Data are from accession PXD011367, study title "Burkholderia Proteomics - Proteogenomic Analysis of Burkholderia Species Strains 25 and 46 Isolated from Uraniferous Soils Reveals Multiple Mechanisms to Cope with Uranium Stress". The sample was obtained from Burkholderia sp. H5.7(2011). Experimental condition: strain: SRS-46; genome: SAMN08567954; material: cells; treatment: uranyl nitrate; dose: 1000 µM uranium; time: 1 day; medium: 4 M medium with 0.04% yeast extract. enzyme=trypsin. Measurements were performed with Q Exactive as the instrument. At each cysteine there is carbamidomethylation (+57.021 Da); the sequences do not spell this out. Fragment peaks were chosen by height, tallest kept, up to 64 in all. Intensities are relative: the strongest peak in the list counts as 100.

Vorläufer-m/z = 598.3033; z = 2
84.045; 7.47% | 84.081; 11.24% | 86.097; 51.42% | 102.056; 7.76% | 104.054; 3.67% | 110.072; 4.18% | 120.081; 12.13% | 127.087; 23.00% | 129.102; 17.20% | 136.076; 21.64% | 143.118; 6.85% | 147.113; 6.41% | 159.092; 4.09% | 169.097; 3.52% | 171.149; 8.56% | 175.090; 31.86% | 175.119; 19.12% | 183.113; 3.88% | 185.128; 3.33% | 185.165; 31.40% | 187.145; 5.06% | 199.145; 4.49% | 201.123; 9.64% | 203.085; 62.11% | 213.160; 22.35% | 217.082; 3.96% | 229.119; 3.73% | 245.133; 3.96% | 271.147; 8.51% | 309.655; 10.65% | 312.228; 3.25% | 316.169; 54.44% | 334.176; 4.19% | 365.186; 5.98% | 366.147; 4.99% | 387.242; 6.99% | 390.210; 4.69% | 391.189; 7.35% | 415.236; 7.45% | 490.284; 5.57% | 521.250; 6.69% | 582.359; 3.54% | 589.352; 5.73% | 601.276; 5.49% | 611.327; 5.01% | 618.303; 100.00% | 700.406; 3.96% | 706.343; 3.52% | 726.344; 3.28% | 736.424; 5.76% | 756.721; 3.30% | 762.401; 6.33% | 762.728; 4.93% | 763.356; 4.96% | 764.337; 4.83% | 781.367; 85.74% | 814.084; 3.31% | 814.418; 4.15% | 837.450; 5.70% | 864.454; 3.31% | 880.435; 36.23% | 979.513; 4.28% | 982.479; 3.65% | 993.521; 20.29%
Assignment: AMLVYPMSAGR
Certainty: very strong
PTMs: none
Precursor mass error: +2.6 ppm
Explained intensity: 71%
Measured neutral mass: 1194.592 Da
Matched peaks: y1 = 175.119 | y4 = 390.210 | y5 = 521.250 | y6 = 618.303 | y6^2 = 309.655 | y7 = 781.367 | y7^2 = 391.189 | y8 = 880.435 | y9 = 993.521 | b2 = 203.085 | b3 = 316.169 | b4 = 415.236 | y6-17 = 601.276 | y7-18 = 763.356 | y7-17 = 764.337 | a2 = 175.090 | a4 = 387.242 | int(LV-28) = 185.165 | int(LV) = 213.160 | int(ML) = 245.133 | immonium L/I = 86.097 | immonium M = 104.054 | immonium Y = 136.076